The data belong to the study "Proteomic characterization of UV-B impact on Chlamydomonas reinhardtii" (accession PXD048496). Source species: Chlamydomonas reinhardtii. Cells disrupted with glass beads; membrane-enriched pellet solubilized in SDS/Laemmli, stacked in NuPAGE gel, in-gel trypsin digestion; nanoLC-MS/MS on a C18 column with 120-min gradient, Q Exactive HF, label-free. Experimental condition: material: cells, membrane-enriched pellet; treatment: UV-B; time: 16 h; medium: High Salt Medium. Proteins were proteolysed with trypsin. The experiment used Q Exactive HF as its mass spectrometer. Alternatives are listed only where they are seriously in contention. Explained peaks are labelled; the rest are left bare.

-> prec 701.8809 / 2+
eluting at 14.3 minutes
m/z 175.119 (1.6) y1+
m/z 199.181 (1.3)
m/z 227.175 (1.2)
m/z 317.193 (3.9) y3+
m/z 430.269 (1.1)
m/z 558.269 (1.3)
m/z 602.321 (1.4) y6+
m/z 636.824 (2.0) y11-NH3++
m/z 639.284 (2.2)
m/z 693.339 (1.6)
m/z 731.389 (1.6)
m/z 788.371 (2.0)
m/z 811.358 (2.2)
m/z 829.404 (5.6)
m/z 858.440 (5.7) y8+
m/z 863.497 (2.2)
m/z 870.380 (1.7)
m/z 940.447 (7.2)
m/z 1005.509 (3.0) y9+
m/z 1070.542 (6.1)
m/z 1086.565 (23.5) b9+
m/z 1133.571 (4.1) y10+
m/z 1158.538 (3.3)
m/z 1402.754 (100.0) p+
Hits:
1) LRQFQQAVDAAR: 0.99
Mods: none
Formula: C60H99N21O18
Calculated mass: 1401.7477 Da
Bond coverage: 6 of 11
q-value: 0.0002
Taxon: Chlamydomonas reinhardtii
Observed mass: 1401.747 Da